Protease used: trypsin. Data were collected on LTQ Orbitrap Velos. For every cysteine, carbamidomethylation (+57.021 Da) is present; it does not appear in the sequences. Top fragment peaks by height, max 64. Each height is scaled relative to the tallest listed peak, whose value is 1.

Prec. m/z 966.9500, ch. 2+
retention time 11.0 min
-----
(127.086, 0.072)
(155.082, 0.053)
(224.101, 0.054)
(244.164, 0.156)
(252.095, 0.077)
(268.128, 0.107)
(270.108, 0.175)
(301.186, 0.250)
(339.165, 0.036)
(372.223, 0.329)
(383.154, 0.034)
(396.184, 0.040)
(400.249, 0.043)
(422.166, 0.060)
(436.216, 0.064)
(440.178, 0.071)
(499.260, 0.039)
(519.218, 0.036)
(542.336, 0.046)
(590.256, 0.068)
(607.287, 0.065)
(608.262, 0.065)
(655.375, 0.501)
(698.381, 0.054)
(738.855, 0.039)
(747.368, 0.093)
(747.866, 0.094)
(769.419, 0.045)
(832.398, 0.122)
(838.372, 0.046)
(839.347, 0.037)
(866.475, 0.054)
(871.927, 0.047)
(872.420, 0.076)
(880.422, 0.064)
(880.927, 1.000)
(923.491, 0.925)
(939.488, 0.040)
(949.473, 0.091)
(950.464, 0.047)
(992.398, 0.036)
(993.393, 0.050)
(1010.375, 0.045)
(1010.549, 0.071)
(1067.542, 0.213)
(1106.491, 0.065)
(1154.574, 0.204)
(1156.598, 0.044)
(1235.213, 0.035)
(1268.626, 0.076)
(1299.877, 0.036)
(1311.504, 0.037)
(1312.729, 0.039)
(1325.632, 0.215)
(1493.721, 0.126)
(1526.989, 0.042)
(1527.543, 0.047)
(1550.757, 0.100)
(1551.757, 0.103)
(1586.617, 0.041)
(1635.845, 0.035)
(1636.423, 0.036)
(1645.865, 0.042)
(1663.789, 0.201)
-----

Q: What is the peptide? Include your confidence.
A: DGPP[Oxidation]GPAGNSGSPGNP[Oxidation]GIAGPK [good, 90%]

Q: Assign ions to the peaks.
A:
* 880.927 = y20(2+)
* 923.491 = y10
* 655.375 = y7
* 372.223 = y4
* 301.186 = y3
* 1325.632 = y15
* 1067.542 = y12
* 1154.574 = y13
* 1663.789 = y19
* 270.108 = b3
* 244.164 = y2
* 1493.721 = y17
* 832.398 = y19(2+)
* 268.128 = int(GPP[Oxidation])
* 1551.757 = y18 isotope
* 1550.757 = y18
* 747.866 = y17(2+) isotope
* 747.368 = y17(2+)
* 252.095 = b3-H2O
* 1268.626 = y14
* 872.420 = y20-NH3(2+)
* 127.086 = int(GP-CO)
* 440.178 = b5
* 590.256 = b7-H2O
* 608.262 = b7
* 436.216 = int(PP[Oxidation]GPA)
* 422.166 = b5-H2O
* 155.082 = int(GP)
* 993.393 = b12-NH3
* 871.927 = y20-H2O(2+)
* 542.336 = y6
* 769.419 = y8
* 396.184 = int(P[Oxidation]GPAG)
* 738.855 = y17-NH3(2+)
* 339.165 = int(P[Oxidation]GPA)
* 992.398 = b12-H2O
* 519.218 = b6-H2O
* 383.154 = b4

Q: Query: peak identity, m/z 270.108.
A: You are looking at b3 at m/z 270.108, which corresponds to the first 3 residues (DGP), charge 1+.